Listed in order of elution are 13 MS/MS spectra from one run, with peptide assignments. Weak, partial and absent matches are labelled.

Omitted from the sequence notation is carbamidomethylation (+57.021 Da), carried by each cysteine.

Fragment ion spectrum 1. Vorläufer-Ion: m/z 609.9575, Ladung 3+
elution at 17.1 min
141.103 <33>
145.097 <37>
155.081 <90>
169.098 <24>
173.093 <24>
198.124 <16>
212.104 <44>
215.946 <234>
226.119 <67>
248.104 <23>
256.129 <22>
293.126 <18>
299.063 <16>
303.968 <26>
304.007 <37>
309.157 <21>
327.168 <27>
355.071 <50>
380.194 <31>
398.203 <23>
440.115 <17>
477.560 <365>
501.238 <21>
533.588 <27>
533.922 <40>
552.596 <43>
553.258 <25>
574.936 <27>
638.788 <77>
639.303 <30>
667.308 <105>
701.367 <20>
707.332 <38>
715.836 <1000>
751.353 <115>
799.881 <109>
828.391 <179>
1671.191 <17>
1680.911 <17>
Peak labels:
* 141.10 = int(PA-CO)
* 145.10 = a2
* 155.08 = b2-H2O
* 169.10 = int(PA)
* 173.09 = b2
* 212.10 = b3-H2O
* 226.12 = int(GPA)
* 256.13 = int(TGP)
* 309.16 = b4-H2O
* 327.17 = b4
* 380.19 = b5-H2O
* 398.20 = b5
* 533.59 = y17+++
* 533.92 = y17+++ 13C
* 552.60 = y18+++
* 667.31 = y14++
* 715.84 = y15++
* 751.35 = y16++
* 799.88 = y17++
* 828.39 = y18++
ID: ATGPAPGPSGERESGASSGR (90%)
Bonds covered: 5 of 19
Neutral mass: 1826.851 Da

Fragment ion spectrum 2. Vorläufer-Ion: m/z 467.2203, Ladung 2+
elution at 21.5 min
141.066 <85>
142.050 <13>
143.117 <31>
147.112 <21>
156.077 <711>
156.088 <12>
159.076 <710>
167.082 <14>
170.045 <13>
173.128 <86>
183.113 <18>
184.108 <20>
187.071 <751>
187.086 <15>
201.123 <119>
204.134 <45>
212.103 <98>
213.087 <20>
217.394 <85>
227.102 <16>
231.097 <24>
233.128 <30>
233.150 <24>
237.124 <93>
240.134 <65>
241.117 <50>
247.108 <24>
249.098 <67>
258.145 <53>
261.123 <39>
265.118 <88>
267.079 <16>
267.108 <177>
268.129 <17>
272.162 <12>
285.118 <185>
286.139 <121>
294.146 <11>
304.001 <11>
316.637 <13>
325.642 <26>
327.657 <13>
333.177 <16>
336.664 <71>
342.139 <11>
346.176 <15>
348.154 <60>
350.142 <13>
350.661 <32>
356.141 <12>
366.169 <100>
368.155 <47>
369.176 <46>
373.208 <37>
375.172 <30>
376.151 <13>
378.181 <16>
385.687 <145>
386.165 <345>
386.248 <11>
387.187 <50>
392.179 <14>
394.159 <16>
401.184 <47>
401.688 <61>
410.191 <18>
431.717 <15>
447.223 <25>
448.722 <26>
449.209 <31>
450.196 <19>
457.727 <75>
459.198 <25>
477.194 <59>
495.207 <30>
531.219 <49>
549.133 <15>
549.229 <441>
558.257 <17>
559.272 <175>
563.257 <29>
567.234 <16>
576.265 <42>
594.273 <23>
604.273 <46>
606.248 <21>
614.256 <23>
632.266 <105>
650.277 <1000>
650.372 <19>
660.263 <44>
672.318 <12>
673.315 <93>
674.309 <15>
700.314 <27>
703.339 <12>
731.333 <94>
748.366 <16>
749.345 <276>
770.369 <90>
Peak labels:
* 147.11 = y1
* 204.13 = y2
* 233.13 = a2
* 261.12 = b2
* 333.18 = y3
* 385.69 = y7++
* 559.27 = y5
* 673.32 = y6
* 770.37 = y7
ID: YPNPEEGK (90%)
Bonds covered: 6 of 7
Neutral mass: 932.426 Da

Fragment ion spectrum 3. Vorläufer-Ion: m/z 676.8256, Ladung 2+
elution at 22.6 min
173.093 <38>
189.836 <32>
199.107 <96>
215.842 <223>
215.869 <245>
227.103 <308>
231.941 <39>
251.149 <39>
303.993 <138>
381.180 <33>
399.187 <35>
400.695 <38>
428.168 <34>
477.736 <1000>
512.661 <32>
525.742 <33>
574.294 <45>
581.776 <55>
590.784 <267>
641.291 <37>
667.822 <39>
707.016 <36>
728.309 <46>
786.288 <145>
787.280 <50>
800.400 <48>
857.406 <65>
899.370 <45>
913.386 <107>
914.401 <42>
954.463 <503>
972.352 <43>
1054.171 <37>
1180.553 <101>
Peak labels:
* 173.09 = b2
* 199.11 = int(TP)
* 227.10 = int(PE)
* 381.18 = b4-H2O
* 399.19 = b4
* 400.70 = y8++
* 477.74 = y10++
* 574.29 = y6
* 581.78 = y12-H2O++
* 590.78 = y12++
* 667.82 = precursor-H2O++
* 800.40 = y8
* 857.41 = y9
* 954.46 = y10
* 1180.55 = y12
ID: ATPEPGPESGPASR (90%)
Bonds covered: 5 of 13
Neutral mass: 1351.637 Da

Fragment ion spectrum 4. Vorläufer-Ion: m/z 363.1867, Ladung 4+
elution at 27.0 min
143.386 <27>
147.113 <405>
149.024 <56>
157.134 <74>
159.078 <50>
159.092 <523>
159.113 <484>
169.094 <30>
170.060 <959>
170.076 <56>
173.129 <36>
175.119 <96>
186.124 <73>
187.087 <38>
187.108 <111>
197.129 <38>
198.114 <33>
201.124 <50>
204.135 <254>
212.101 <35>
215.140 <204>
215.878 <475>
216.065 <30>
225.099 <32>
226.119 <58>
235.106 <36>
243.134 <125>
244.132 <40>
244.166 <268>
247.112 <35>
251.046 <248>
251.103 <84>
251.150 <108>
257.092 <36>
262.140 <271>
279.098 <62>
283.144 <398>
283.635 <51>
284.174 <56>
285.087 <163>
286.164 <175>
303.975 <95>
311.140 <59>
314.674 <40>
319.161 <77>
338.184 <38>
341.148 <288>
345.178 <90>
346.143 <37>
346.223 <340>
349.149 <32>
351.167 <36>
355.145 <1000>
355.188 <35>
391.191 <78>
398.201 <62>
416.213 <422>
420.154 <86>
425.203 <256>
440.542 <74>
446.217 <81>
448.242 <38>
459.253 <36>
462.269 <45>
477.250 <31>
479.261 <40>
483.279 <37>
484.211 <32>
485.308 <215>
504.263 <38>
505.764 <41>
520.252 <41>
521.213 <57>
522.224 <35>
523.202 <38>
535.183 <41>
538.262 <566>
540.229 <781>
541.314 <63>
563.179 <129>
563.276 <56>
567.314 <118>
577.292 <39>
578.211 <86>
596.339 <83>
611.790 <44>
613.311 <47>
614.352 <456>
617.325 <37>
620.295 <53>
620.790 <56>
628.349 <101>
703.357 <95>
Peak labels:
* 147.11 = y1
* 186.12 = y2-H2O
* 187.11 = y2-NH3
* 204.14 = y2
* 446.22 = y12+++
* 477.25 = y8++
* 479.26 = y4
* 505.76 = y9++
* 563.28 = y10++
* 611.79 = y11-NH3++
* 620.30 = y11++
* 703.36 = y6
ID: IPNDGHISHFQGK (90%)
Bonds covered: 9 of 12
Neutral mass: 1448.718 Da

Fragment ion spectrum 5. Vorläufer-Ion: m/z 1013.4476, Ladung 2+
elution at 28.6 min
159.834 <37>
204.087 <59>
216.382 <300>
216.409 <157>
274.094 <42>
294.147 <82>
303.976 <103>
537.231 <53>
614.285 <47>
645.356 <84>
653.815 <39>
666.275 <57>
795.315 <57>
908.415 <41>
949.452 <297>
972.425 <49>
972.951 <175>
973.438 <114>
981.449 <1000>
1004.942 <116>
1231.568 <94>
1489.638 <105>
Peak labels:
* 294.15 = y2
* 537.23 = y4
* 614.29 = b5
* 666.28 = y5
* 795.32 = y6
* 981.45 = precursor-CH4SO++
* 1231.57 = b11
* 1489.64 = b13
ID: NRDVEM[Oxidation]GNSVIEENEM[Oxidation]K (90%)
Bonds covered: 5 of 16
Neutral mass: 2024.881 Da

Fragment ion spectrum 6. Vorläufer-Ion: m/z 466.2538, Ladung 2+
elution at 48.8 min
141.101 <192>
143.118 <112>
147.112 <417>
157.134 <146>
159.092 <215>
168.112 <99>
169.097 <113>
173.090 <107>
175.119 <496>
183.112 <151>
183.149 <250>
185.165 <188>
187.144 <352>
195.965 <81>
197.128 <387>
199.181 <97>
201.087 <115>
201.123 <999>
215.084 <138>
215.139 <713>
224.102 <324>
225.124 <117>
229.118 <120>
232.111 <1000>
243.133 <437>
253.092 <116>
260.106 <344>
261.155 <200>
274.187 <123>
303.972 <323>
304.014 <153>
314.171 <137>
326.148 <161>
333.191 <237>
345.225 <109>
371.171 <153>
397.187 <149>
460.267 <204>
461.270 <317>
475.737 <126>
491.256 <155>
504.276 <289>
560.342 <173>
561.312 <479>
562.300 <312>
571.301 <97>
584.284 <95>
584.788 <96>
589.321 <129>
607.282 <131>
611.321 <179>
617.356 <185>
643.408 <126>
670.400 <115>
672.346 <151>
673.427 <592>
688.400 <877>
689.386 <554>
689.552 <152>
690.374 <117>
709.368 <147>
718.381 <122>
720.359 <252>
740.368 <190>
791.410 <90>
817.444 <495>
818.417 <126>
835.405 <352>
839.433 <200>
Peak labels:
* 159.09 = immonium W
* 175.12 = y1
* 215.14 = a2
* 225.12 = b2-H2O
* 243.13 = b2
* 274.19 = y2
* 460.27 = y3
* 561.31 = y4
* 672.35 = y5-NH3
* 740.37 = b6-NH3
ID: ELQTWVR (50%) or EIQTWVR (50%)
Neutral mass: 930.493 Da

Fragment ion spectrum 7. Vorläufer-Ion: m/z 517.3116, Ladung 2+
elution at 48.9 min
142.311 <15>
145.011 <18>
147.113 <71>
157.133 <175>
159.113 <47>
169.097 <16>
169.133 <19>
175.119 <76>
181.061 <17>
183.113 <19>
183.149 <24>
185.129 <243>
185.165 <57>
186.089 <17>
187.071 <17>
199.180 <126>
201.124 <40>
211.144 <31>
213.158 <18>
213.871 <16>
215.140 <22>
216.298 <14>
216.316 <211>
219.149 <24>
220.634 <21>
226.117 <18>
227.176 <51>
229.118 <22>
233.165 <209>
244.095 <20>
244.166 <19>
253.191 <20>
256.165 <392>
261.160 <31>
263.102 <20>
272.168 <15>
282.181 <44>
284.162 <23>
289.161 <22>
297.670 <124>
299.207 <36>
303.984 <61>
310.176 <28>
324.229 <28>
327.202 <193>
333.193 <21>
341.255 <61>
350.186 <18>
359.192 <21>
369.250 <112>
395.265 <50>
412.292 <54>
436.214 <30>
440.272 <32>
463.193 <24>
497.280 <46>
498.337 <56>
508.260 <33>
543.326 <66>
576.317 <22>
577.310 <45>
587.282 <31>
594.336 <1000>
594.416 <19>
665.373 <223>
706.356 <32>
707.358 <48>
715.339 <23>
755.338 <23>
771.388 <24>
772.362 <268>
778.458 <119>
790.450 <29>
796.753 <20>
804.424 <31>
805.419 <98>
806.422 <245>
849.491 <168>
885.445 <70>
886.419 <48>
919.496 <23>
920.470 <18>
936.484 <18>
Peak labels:
* 157.13 = a2
* 169.10 = int(AP)
* 175.12 = y1
* 185.13 = b2
* 226.12 = int(APG)
* 256.17 = b3
* 282.18 = int(LAP)
* 289.16 = y6-NH3++
* 297.67 = y6++
* 333.19 = y7++
* 341.26 = a4
* 369.25 = b4
* 497.28 = y5
* 577.31 = y6-NH3
* 594.34 = y6
* 665.37 = y7
* 778.46 = y8
* 849.49 = y9
ID: ALALAPGPPAR (99%)
Bonds covered: 6 of 10
Neutral mass: 1032.609 Da

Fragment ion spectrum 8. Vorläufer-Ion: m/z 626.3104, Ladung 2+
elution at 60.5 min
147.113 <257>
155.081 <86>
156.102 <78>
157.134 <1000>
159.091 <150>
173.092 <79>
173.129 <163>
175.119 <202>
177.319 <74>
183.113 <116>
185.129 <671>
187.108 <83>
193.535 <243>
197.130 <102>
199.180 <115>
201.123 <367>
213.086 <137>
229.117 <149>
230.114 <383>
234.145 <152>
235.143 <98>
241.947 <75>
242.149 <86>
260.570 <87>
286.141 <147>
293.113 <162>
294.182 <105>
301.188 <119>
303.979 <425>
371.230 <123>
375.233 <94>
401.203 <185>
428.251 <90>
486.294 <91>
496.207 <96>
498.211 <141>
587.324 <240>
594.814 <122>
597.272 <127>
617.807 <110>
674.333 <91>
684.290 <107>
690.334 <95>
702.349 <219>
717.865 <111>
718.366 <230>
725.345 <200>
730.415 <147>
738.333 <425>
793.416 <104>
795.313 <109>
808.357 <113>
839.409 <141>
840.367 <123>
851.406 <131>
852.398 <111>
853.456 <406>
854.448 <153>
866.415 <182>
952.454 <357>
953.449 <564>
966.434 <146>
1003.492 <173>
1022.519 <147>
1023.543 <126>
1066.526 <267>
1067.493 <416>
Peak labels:
* 147.11 = y1
* 157.13 = a2
* 185.13 = b2
* 234.15 = y2
* 401.20 = b4
* 496.21 = y4
* 674.33 = y6-CH4SO
* 738.33 = y6
* 1003.49 = y9-CH4SO
* 1067.49 = y9
ID: AITDIIEM[Oxidation]DSK (99%)
Bonds covered: 6 of 10
Neutral mass: 1250.606 Da
Probably mixed in: EAENPREVLDQVCYR, 3+, precursor 626.63. Ions: y1 175.12, y3 498.21, y5 725.35, y6 840.37, y7 953.45

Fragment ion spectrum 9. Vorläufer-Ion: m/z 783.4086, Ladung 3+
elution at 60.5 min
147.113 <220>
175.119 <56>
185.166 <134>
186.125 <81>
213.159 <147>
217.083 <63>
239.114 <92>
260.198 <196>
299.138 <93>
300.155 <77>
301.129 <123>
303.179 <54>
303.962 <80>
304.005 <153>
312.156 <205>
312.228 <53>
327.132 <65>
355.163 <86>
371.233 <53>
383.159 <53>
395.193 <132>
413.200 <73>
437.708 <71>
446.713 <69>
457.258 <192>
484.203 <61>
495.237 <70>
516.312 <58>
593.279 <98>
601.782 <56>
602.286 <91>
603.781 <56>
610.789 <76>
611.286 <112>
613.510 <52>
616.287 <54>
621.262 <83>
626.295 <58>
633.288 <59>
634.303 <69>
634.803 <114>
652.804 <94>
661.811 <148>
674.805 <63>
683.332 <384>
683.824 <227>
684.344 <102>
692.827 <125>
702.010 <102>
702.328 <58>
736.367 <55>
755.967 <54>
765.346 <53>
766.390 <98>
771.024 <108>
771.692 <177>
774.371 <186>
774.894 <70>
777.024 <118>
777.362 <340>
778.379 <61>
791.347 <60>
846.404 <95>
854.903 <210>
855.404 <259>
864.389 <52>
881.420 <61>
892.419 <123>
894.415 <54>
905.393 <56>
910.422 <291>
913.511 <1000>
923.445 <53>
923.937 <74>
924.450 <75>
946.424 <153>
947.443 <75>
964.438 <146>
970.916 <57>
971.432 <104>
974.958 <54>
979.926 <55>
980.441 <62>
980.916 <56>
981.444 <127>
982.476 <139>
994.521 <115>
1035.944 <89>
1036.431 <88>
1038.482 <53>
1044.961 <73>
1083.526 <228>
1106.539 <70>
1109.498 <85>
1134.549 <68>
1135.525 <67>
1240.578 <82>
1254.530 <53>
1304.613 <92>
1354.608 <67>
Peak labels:
* 147.11 = y1
* 457.26 = y8++
* 516.31 = y4
* 736.37 = b8
* 892.42 = b10-H2O
* 910.42 = b10
* 913.51 = y8
* 1106.54 = b12
* 1304.61 = b14-H2O
ID: TPGPPASQSSPVDTLPATQLQQK (90%)
Bonds covered: 6 of 22
Neutral mass: 2347.204 Da

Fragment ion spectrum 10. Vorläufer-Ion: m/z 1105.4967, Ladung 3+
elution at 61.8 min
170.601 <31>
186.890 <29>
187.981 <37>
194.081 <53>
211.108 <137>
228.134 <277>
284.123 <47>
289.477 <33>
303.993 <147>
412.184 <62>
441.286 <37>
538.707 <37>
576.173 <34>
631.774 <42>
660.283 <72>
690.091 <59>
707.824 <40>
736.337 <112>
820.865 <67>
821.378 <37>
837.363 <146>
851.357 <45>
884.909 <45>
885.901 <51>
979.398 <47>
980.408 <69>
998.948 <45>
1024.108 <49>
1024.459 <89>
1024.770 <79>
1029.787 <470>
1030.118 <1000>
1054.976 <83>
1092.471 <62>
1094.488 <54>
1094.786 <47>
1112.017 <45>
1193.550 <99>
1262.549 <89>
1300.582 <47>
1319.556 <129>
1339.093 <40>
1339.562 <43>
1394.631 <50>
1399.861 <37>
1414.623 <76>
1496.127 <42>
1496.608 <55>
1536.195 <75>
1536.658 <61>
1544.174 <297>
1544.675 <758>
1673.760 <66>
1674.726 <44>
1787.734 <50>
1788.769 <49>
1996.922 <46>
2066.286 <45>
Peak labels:
* 211.11 = b2-NH3
* 228.13 = b2
* 284.12 = int(PGE)
* 412.18 = int(QPGE)
* 631.77 = y11++
* 660.28 = y12++
* 736.34 = y6
* 821.38 = b14++
* 837.36 = y15++
* 851.36 = y7
* 980.41 = y8
* 1029.79 = y27+++
* 1030.12 = y27+++ 13C
* 1054.98 = y19++
* 1262.55 = y11
* 1319.56 = y12
* 1544.17 = y27++
* 1544.68 = y27++ 13C
* 1787.73 = y16
ID: VQPGEQCMYILHANPEQGPGQEDSNCVTR (90%)
Bonds covered: 9 of 28
Neutral mass: 3313.468 Da

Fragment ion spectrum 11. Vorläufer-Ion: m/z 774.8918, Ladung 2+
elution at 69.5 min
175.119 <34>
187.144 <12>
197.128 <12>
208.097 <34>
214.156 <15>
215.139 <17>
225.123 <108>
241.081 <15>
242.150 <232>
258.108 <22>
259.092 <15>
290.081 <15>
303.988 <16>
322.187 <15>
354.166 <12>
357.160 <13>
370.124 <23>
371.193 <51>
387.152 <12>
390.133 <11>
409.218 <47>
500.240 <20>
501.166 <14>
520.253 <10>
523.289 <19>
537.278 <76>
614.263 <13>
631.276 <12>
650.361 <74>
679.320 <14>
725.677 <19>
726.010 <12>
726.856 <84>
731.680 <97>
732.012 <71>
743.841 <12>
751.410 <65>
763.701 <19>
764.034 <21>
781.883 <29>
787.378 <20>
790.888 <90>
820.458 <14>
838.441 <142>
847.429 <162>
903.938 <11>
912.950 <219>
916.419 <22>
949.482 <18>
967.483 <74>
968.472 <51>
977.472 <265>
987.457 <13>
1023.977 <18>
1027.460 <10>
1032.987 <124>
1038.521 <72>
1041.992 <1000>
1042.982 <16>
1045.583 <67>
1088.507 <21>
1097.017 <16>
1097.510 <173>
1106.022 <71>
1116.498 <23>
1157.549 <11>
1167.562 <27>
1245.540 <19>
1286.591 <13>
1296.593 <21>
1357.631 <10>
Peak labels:
* 187.14 = a2
* 197.13 = b2-H2O
* 215.14 = b2
* 357.16 = b3-H2O
* 523.29 = y9++
* 820.46 = y7
* 1045.58 = y9
ID: ITCEPQGEINFLK (90%)
Bonds covered: 3 of 12
Neutral mass: 1547.769 Da
Probably mixed in: LQEEMLQREEAESTLQSFR, 3+, precursor 775.38. Ions: y1 175.12, b2 242.15, y2 322.19, b3 371.19, y3 409.22, y4 537.28, b5 631.28, y5 650.36, y6 751.41, y7 838.44, y8 967.48, y9 1038.52, y10 1167.56

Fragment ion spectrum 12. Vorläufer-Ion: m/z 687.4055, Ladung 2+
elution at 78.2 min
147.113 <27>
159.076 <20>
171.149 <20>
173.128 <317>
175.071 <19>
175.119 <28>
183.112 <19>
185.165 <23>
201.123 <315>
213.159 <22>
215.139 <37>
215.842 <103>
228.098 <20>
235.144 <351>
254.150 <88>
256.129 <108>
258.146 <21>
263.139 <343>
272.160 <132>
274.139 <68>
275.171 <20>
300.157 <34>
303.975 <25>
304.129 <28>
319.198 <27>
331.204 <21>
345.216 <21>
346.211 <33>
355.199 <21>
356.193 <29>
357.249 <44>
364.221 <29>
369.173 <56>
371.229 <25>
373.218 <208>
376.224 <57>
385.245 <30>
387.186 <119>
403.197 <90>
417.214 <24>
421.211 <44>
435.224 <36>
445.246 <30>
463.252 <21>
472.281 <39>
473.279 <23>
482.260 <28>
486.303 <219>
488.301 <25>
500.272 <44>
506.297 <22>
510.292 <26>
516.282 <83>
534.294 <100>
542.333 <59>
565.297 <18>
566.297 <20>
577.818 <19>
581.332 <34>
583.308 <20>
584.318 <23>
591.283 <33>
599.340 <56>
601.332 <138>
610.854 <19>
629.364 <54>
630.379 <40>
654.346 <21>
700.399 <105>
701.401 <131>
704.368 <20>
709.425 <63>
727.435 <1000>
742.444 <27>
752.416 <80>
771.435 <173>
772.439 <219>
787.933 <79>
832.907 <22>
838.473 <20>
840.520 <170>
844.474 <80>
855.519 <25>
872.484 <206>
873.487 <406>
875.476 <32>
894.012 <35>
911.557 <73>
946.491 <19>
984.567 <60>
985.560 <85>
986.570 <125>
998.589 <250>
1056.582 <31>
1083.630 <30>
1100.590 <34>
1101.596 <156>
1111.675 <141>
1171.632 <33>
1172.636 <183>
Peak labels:
* 147.11 = y1
* 201.12 = y2-NH3
* 235.14 = a2
* 263.14 = b2
* 319.20 = y3
* 364.22 = y7++
* 371.23 = int(VISA)
* 376.22 = b3
* 385.25 = int(ISAI)
* 445.25 = b4-H2O
* 463.25 = b4
* 506.30 = a5
* 510.29 = int(PPTLT)
* 516.28 = b5-H2O
* 534.29 = b5
* 581.33 = int(PPTLTA)
* 629.36 = b6-H2O
* 630.38 = y6
* 709.43 = y7-H2O
* 727.44 = y7
* 840.52 = y8
* 911.56 = y9
* 998.59 = y10
* 1111.68 = y11
ID: YVISAIPPTLTAK (99%)
Bonds covered: 8 of 12
Neutral mass: 1372.796 Da
Probably mixed in: SLADLTAVDIPTR, 2+, precursor 686.38. Ions: y1 175.12, b3 272.16, y3 373.22, b4 387.19, y4 486.30, b5 500.27, y5 601.33, y6 700.40, y7 771.44, y8 872.48, y10 1100.59, y11 1171.63

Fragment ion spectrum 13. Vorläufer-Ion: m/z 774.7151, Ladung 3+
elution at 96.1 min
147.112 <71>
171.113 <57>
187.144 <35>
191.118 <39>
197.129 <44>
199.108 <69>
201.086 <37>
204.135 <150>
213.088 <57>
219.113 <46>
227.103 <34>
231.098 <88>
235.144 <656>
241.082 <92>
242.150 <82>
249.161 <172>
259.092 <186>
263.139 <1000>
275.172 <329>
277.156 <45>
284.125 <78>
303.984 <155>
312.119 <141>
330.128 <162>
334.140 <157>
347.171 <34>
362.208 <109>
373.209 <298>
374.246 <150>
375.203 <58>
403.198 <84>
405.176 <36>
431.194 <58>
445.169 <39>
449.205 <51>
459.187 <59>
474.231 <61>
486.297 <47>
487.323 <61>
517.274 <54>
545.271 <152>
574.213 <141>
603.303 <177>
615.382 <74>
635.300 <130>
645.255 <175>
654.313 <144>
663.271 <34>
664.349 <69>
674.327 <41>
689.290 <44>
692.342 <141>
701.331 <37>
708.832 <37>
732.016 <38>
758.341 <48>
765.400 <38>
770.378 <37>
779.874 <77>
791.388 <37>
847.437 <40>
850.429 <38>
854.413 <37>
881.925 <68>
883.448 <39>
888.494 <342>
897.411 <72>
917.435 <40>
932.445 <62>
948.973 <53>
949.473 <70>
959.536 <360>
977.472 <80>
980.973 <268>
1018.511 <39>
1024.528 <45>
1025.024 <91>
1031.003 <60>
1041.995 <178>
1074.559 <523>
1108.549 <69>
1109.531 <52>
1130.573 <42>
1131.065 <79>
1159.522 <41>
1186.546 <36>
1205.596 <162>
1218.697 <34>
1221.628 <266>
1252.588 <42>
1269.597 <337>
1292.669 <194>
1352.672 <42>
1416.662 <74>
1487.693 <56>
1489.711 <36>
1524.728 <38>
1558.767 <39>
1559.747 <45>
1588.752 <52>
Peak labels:
* 147.11 = y1
* 235.14 = a2
* 263.14 = b2
* 347.17 = int(GFAA)
* 362.21 = b3
* 373.21 = y3
* 403.20 = int(PTGF)
* 486.30 = y4
* 545.27 = int(PTGFAA)
* 603.30 = y10-CH4SO++
* 635.30 = y10++
* 654.31 = y17+++
* 708.83 = y11++
* 770.38 = y6
* 779.87 = y13++
* 881.93 = y15++
* 932.45 = y16++
* 948.97 = y17-CH4SO++
* 949.47 = y17-CH4SO++ 13C
* 980.97 = y17++
* 1108.55 = y9-CH4SO
* 1205.60 = y10-CH4SO
* 1252.59 = y10-NH3
* 1269.60 = y10
* 1352.67 = y11-CH4SO
* 1416.66 = y11
* 1487.69 = y12
* 1558.77 = y13
ID: VYVPTGFAAFPCELM[Oxidation]HLPEK (99%)
Bonds covered: 12 of 19
Neutral mass: 2321.123 Da

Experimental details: Taxonomy: Bos taurus. Tissue homogenised with beads, protein extracted and digested with the PreOmics iST kit; peptides in 3% acetonitrile/0.1% formic acid analysed by label-free nanoLC-MS/MS on an M-Class UPLC coupled to a Q Exactive HF-X; MaxQuant/Andromeda search. Sample details: material: hypothalamic arcuate nucleus. For digestion, trypsin was used. Peptides were fragmented with HCD.